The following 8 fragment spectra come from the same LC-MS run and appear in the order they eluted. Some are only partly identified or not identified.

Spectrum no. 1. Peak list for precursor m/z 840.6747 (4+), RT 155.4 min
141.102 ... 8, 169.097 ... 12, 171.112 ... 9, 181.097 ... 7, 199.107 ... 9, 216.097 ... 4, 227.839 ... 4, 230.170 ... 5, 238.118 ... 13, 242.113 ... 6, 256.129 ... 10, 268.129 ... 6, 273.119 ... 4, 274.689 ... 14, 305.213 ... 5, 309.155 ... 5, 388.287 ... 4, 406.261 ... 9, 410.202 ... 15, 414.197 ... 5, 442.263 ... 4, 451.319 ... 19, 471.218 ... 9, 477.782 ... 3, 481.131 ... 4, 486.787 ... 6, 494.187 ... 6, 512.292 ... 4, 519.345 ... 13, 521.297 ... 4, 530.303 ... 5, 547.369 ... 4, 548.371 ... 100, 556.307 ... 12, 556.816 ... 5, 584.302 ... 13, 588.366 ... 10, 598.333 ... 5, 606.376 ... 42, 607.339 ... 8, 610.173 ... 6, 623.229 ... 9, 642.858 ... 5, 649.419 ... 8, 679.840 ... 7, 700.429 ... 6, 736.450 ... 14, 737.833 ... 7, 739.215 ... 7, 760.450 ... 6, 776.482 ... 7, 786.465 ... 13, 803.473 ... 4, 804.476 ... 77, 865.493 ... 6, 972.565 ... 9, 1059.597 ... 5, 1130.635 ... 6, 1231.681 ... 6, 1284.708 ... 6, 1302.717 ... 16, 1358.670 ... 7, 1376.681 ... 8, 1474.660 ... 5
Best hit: (+304.21)-TLSPTPASATAPTSQGIPTS(+79.97)DEESTPK(+304.21) [65%] or (+304.21)-TLSPTPASATAPTSQGIPT(+79.97)SDEESTPK(+304.21) [30%]
The fragments leave the site open.
Species: Homo sapiens
Annotation, assuming the first: y2 at 548.371; b5 at 804.476; b3 at 606.376; y1 at 451.319; b11 at 1302.717; y4 at 736.450; y2++ at 274.689; int(PTSQGI) at 584.302; int(PAS-H2O) at 238.118; b5-H2O at 786.465; b2 at 519.345; int(PA) at 169.097; b3-H2O at 588.366; int(PAS) at 256.129; int(GI) at 171.112; int(PT) at 199.107; b7 at 972.565; int(PTSQG) at 471.218; b1 at 406.261; y3 at 649.419; int(PA-CO) at 141.102; y10-H3PO4 at 1376.681; int(PT-H2O) at 181.097; int(PTS(+79.97)DEE) at 739.215; y10++ at 737.833; a5 at 776.482; b10 at 1231.681; y5 at 865.493; b11-H2O at 1284.708; b9 at 1130.635; int(PTS(+79.97)DE) at 610.173; int(PTSQ) at 414.197; whole tag at 305.213; b8 at 1059.597; y10 at 1474.660; int(SQG) at 273.119; int(PTS(+79.97)D) at 481.131; int(SQ) at 216.097

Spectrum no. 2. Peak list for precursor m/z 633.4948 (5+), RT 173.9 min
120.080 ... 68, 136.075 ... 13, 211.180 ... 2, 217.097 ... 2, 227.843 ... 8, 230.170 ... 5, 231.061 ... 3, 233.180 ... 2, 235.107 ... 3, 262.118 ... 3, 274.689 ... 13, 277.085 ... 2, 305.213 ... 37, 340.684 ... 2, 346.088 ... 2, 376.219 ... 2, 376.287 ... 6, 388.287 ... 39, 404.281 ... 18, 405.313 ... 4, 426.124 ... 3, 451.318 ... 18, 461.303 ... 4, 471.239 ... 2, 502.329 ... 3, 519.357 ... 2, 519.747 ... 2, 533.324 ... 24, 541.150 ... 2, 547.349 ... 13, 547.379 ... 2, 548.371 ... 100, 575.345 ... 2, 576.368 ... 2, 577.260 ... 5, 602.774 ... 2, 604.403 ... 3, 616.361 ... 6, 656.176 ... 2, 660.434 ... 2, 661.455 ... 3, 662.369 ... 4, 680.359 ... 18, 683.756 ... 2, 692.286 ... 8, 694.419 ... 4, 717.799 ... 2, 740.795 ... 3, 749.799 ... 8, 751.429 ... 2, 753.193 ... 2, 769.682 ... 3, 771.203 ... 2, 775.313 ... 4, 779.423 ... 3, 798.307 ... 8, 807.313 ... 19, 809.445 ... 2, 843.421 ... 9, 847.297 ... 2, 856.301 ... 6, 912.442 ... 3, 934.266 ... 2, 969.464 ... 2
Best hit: (+304.21)-VEM(+15.99)YS(+79.97)GS(+79.97)DDDDDFNK(+304.21)LPK(+304.21) [99%]
Monoisotopic mass: 3162.4327 Da; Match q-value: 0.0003; Species: Homo sapiens; Stretches of unproven order: S5-F13
Annotation: y2 at 548.371; imm F at 120.080; whole tag at 305.213; b2 at 533.324; y1 at 451.318; b1 at 404.281; b3 at 680.359; int(NK(+304.21)) at 547.349; y2++ at 274.689; imm Y at 136.075; b4 at 843.421; b3-CH4SO at 616.361; a1 at 376.287; int(FNK(+304.21)) at 694.419; y3 at 661.455; int(FN) at 262.118; b5-H3PO4 at 912.442; b4-CH4SO at 779.423; y5++ at 604.403; int(DD) at 231.061; int(DDD) at 346.088; b6-H3PO4 at 969.464; int(NK(+304.21)-CO) at 519.357; int(DFNK(+304.21)) at 809.445; y4++ at 547.379; int(EM(+15.99)) at 277.085; int(NK(+304.21)L) at 660.434

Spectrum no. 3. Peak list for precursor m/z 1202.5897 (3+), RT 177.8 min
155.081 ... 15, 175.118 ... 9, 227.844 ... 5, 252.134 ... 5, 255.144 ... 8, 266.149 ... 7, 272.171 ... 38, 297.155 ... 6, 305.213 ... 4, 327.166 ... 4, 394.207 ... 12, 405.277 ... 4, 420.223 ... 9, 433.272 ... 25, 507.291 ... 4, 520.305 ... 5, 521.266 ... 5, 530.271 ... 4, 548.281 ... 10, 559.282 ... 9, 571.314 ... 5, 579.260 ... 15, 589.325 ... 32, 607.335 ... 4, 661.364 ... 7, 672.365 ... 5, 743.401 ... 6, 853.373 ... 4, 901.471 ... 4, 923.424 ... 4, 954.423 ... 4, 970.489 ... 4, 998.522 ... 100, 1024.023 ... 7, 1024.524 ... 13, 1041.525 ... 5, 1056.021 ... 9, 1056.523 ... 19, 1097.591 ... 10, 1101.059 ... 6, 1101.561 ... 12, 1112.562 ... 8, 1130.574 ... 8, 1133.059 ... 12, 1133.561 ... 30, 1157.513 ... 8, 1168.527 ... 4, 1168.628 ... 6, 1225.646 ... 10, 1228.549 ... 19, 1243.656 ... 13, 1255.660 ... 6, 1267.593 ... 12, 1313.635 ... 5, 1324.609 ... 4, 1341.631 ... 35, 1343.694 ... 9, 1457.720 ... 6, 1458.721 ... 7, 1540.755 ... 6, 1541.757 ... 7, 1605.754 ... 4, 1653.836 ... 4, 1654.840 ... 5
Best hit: (+304.21)-QSS(+79.97)PSTNAALPGPPAQLM(+15.99)DSSAVPGTALGTEPR [60%] or (+304.21)-QSSPS(+79.97)TNAALPGPPAQLM(+15.99)DSSAVPGTALGTEPR [25%] or (+304.21)-QSSPST(+79.97)NAALPGPPAQLM(+15.99)DSSAVPGTALGTEPR [10%]
The fragments leave the site open.
Species: Homo sapiens
Annotation, assuming the first: y10 at 998.522; y2 at 272.171; b10 at 1341.631; b3-H3PO4 at 589.325; y23++ isotope at 1133.561; b1 at 433.272; y21++ isotope at 1056.523; b9 at 1228.549; int(PG) at 155.081; b10-H3PO4 at 1243.656; y21-CH4SO++ isotope at 1024.524; int(PPAQ) at 394.207; y23-CH4SO++ isotope at 1101.561; y23++ at 1133.059; int(PGPPAQ) at 548.281; y11 at 1097.591; y5 at 559.282; y21++ at 1056.021; int(PGPPA) at 420.223; y1 at 175.118; y2-NH3 at 255.144; b9-H3PO4 at 1130.574; b8 at 1157.513; y15 isotope at 1458.721; y16-CH4SO isotope at 1541.757; int(PPA) at 266.149; y21-CH4SO++ at 1024.023; y12 at 1168.628; int(PAQ) at 297.155; y16-CH4SO at 1540.755; y15 at 1457.720; y13 at 1255.660; y7 at 743.401; y23-CH4SO++ at 1101.059; int(PGP) at 252.134; a10 at 1313.635; b2 at 520.305; y17-CH4SO isotope at 1654.840; y6 at 672.365; b5-H2O at 853.373; int(PGTA) at 327.166; b6-H2O at 954.423; a1 at 405.277; y17-CH4SO at 1653.836; int(PPAQL) at 507.291; whole tag at 305.213; y9 at 901.471; b10-NH3 at 1324.609

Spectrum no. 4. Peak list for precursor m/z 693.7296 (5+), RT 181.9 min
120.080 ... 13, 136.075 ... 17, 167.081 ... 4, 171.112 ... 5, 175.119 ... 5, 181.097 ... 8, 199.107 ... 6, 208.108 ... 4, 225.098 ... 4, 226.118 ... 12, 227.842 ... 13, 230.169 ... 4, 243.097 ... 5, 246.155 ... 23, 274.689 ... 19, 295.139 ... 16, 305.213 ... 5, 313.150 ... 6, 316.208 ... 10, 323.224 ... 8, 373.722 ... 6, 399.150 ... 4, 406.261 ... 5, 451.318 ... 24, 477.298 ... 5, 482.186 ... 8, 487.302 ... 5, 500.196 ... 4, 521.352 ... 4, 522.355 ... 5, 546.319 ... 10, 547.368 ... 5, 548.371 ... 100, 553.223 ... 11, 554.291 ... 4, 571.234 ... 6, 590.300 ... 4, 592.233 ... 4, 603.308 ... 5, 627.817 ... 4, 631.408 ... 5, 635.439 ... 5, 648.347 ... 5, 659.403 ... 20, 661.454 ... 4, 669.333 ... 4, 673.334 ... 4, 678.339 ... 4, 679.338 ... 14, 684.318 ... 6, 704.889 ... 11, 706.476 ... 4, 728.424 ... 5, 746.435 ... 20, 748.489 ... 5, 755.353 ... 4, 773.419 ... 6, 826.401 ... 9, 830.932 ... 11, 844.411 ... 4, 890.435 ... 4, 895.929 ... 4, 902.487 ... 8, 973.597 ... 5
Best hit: (+304.21)-TAS(+79.97)ISSS(+79.97)PSEGTPTVGSYGC(+57.02)TPQSLPK(+304.21) [60%] or (+304.21)-TAS(+79.97)ISS(+79.97)SPSEGTPTVGSYGC(+57.02)TPQSLPK(+304.21) [10%] or (+304.21)-TAS(+79.97)ISSSPSEGT(+79.97)PTVGSYGC(+57.02)TPQSLPK(+304.21) [10%]
The fragments leave the site open.
Annotation, assuming the first: y2 at 548.371; y1 at 451.318; b5-H3PO4 at 746.435; b4-H3PO4 at 659.403; y2++ at 274.689; imm Y at 136.075; int(PQS-H2O) at 295.139; int(PQ) at 226.118; b3-H3PO4 at 546.319; b5-H2O at 826.401; int(TP-H2O) at 181.097; int(PQS) at 313.150; int(TP) at 199.107; y4 at 748.489; y6 at 973.597; b1 at 406.261; int(TP-CO) at 171.112; whole tag at 305.213; y6++ at 487.302; b2 at 477.298; b5 at 844.411; y3 at 661.454

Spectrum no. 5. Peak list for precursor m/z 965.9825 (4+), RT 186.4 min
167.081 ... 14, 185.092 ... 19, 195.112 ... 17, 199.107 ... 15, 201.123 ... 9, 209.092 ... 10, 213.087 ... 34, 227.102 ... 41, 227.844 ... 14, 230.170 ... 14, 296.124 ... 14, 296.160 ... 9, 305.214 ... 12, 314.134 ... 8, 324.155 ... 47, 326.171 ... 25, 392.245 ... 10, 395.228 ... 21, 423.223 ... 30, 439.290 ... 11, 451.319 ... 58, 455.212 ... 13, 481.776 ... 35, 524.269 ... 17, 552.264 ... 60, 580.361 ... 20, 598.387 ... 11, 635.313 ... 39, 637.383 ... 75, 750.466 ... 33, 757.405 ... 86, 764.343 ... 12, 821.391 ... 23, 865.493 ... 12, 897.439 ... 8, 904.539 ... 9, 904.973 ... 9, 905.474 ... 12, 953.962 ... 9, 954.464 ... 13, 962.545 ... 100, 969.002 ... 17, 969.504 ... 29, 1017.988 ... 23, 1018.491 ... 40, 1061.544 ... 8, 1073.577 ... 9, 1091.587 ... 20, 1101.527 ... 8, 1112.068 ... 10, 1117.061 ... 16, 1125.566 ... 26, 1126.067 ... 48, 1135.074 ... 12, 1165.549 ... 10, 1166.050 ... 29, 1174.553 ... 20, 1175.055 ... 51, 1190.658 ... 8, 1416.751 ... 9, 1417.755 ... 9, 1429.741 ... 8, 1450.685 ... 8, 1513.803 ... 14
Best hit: (+304.21)-SC(+57.02)T(+79.97)WPLPRPEIANQPSEPPEVEPDLGEK(+304.21) [90%] or (+304.21)-S(+79.97)C(+57.02)TWPLPRPEIANQPSEPPEVEPDLGEK(+304.21) [5%]
The fragments leave the site open.
Monoisotopic mass: 3859.8989 Da; Species: Homo sapiens; Stretches of unproven order: C2-N13, P15-E17, P19-E20
Annotation, assuming the first: y6 at 962.545; y11++ at 757.405; y3 at 637.383; int(PPEVE) at 552.264; y1 at 451.319; b17++ isotope at 1175.055; b17-H3PO4++ isotope at 1126.067; int(EPP) at 324.155; int(PE) at 227.102; b14++ isotope at 1018.491; b3-H3PO4 at 635.313; y6++ at 481.776; int(PD) at 213.087; y4 at 750.466; int(PPEV) at 423.223; b14-H3PO4++ isotope at 969.504; b17-NH3++ at 1166.050; b17-H3PO4++ at 1125.566; int(PEV) at 326.171; b14++ at 1017.988; b4-H3PO4 at 821.391; b17++ at 1174.553; y7 at 1091.587; y2 at 580.361; int(PS) at 185.092; b14-H3PO4++ at 969.002; int(PP) at 195.112; int(PE-CO) at 199.107; y11 at 1513.803; int(PSE-H2O) at 296.124; int(PS-H2O) at 167.081; b13++ isotope at 954.464; int(PEVE) at 455.212; whole tag at 305.214; y5 at 865.493; b13-H3PO4++ isotope at 905.474; b1 at 392.245; b17-H2O++ at 1165.549; int(PE-H2O) at 209.092; y10 isotope at 1417.755; y10 at 1416.751; y7-H2O at 1073.577; b13++ at 953.962; b13-H3PO4++ at 904.973; b16-NH3++ at 1101.527; y8 at 1190.658; int(PSE) at 314.134

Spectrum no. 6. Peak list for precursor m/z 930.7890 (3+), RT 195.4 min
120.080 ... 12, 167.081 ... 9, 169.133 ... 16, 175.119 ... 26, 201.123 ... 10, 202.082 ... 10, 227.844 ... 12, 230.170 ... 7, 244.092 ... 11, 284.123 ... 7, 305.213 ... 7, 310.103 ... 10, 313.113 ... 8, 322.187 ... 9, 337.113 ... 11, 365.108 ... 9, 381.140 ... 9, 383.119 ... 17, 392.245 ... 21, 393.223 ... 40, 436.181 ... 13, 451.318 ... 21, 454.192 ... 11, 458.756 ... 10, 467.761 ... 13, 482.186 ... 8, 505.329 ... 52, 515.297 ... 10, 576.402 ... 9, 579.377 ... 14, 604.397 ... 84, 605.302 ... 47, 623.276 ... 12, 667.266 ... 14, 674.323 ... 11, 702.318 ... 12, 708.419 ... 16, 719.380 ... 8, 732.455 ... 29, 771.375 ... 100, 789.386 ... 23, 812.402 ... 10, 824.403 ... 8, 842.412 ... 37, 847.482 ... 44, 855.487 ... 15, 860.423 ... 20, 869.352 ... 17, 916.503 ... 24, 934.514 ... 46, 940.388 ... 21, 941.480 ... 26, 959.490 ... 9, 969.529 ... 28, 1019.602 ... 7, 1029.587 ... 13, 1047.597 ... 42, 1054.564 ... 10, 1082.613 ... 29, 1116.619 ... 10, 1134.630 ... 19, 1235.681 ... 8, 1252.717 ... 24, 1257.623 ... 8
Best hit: (+304.21)-SLVQDSLSTNSSDLVAPS(+79.97)PDAFR [99%]
Monoisotopic mass: 2789.3445 Da; Species: Homo sapiens; Stretches of unproven order: N10-V15, P17-S18, P19-D20
Annotation: y7-H3PO4 at 771.375; b3 at 604.397; b2 at 505.329; y5 at 605.302; b6 at 934.514; b5 at 847.482; b7 at 1047.597; y3 at 393.223; y8-H3PO4 at 842.412; b4 at 732.455; y1 at 175.119; y9-H3PO4 at 941.480; b6-H2O at 916.503; b1 at 392.245; y8 at 940.388; b8 at 1134.630; y7 at 869.352; b7-H2O at 1029.587; imm F at 120.080; y6-H3PO4 at 674.323; int(QD) at 244.092; y10-H3PO4 at 1054.564; int(SL) at 201.123; int(NS) at 202.082; b8-H2O at 1116.619; a3 at 576.402; y2 at 322.187; b9 at 1235.681; whole tag at 305.213; int(PDA) at 284.123; a7 at 1019.602

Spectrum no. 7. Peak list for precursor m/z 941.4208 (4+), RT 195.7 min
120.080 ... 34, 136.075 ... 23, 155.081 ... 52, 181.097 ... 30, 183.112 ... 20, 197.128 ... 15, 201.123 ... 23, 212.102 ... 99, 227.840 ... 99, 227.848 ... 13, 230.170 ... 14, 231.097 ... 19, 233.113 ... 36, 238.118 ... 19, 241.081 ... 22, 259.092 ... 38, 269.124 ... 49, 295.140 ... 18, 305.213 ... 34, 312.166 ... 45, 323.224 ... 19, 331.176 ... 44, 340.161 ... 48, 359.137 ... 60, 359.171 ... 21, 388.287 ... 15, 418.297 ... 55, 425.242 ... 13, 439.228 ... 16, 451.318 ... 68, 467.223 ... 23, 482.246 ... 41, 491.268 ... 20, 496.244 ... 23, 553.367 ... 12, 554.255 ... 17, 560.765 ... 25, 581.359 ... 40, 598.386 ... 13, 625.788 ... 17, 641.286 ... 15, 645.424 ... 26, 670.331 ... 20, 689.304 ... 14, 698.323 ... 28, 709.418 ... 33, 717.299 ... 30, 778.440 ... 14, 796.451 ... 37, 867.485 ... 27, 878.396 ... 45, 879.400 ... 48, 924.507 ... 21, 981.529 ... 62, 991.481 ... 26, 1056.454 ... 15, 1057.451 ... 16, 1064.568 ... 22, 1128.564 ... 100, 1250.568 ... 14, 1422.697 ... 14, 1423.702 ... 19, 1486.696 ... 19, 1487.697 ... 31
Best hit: (+304.21)-LYQSAGGM(+15.99)PGGM(+15.99)PGGFPGGGAPPS(+79.97)GGASSGPTIEEVD [25%] or (+304.21)-LYQSAGGM(+15.99)PGGM(+15.99)PGGFPGGGAPPSGGAS(+79.97)SGPTIEEVD [25%] or (+304.21)-LYQSAGGM(+15.99)PGGM(+15.99)PGGFPGGGAPPSGGASS(+79.97)GPTIEEVD [25%] or (+304.21)-LYQSAGGM(+15.99)PGGM(+15.99)PGGFPGGGAPPSGGASSGPT(+79.97)IEEVD [20%]
The fragments leave the site open.
Species: Homo sapiens
Annotation, assuming the first: b8 at 1128.564; int(PGG) at 212.102; b7 at 981.529; int(GGM(+15.99)P) at 359.137; b1 at 418.297; int(PGGG) at 269.124; int(PGGGA) at 340.161; b2 at 581.359; b4 at 796.451; y2 at 233.113; imm F at 120.080; whole tag at 305.213; b3 at 709.418; b12 isotope at 1487.697; b5 at 867.485; imm Y at 136.075; b8-CH4SO at 1064.568; int(PGGF) at 359.171; b6 at 924.507; b12-CH4SO isotope at 1423.702; b12 at 1486.696; b12-CH4SO at 1422.697; b4-H2O at 778.440; a2 at 553.367

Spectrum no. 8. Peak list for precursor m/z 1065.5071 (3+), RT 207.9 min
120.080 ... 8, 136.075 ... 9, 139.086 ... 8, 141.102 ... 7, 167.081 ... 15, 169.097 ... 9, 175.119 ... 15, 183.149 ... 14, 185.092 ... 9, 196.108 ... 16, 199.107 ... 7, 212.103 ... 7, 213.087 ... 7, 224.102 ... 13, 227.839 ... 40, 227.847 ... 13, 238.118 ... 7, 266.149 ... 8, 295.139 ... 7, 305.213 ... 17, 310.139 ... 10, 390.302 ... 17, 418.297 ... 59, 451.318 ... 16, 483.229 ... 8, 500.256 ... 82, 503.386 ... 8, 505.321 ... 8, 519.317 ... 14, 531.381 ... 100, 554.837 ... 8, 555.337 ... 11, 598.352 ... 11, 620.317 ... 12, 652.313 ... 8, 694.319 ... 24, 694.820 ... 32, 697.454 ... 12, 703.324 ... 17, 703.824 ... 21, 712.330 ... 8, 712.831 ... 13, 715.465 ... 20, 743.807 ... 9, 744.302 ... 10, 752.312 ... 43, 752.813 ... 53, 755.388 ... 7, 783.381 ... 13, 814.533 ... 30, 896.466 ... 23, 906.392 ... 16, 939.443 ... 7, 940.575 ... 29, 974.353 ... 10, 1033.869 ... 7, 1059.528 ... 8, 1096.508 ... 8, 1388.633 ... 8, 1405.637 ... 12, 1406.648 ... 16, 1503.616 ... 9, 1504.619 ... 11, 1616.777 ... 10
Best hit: (+304.21)-LIPSVGS(+79.97)PASSTPLPPDGTGPNST(+79.97)PNNR [45%] or (+304.21)-LIPSVGS(+79.97)PASSTPLPPDGT(+79.97)GPNSTPNNR [25%] or (+304.21)-LIPSVGS(+79.97)PASSTPLPPDGTGPNS(+79.97)TPNNR [15%]
The fragments leave the site open.
Species: Homo sapiens
Annotation, assuming the first: b2 at 531.381; y4 at 500.256; b1 at 418.297; y14++ isotope at 752.813; y14++ at 752.312; b5 at 814.533; b7-H3PO4 at 940.575; y14-H3PO4++ isotope at 703.824; b4 at 715.465; a1 at 390.302; whole tag at 305.213; y14-H3PO4++ at 703.324; y14-H3PO4 isotope at 1406.648; int(PS-H2O) at 167.081; y1 at 175.119; b4-H2O at 697.454; y14-H3PO4 at 1405.637; y14 isotope at 1504.619; int(PPD) at 310.139; int(PA) at 169.097; y14 at 1503.616; int(PS) at 185.092; y4-NH3 at 483.229; y11-H3PO4 at 1096.508; a2 at 503.386; int(PD) at 213.087; int(PA-CO) at 141.102; int(PN) at 212.103; int(TP) at 199.107

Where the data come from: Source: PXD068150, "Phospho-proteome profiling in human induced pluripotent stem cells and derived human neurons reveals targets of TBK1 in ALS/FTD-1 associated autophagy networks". The sample material stems from Homo sapiens. Sample conditions: method: TMTpro 18-plex, Orbitrap HCD MS2. Enzymatic digestion was performed using trypsin. The fragments were produced by HCD.